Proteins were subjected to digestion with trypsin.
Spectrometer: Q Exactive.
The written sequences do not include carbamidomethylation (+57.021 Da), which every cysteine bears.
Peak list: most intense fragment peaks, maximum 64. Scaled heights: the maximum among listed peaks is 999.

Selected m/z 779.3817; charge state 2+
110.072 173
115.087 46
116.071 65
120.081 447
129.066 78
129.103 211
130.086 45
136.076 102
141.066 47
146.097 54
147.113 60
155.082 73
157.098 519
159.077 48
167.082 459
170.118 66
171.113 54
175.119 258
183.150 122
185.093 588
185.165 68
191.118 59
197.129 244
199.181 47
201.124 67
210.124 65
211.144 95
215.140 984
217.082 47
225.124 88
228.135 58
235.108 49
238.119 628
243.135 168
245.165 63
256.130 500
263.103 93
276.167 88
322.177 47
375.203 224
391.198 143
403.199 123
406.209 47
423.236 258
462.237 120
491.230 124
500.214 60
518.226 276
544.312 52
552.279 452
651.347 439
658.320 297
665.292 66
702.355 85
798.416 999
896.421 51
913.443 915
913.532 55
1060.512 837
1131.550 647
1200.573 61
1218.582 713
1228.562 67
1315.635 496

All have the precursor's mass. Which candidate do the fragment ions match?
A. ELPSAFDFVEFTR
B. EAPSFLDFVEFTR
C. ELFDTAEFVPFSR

Option A. For the b and y ions, the match counts are 13 for A, 7 for B and 4 for C.

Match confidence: 0.99
Labelled peaks: [(798.416, "y6+"), (215.140, "a2+"), (913.443, "y7+"), (1060.512, "y8+"), (1218.582, "y10+"), (1131.550, "y9+"), (238.119, "int. PSA-H2O"), (185.093, "int. PS"), (157.098, "int. PS-CO"), (256.130, "int. PSA"), (1315.635, "y11+"), (167.082, "int. PS-H2O"), (552.279, "y4+"), (120.081, "immonium F"), (651.347, "y5+"), (658.320, "y11++"), (518.226, "int. PSAFD"), (423.236, "y3+"), (175.119, "y1+"), (243.135, "b2+"), (391.198, "y6-NH3++"), (403.199, "int. PSAF"), (183.150, "int. LP-CO"), (211.144, "int. LP"), (263.103, "int. FD"), (225.124, "b2-H2O+"), (276.167, "y2+"), (665.292, "int. PSAFDF"), (1200.573, "y10-H2O+"), (896.421, "y7-NH3+"), (235.108, "int. FD-CO"), (159.077, "int. SA"), (322.177, "b3-H2O+"), (406.209, "y3-NH3+"), (141.066, "int. SA-H2O")]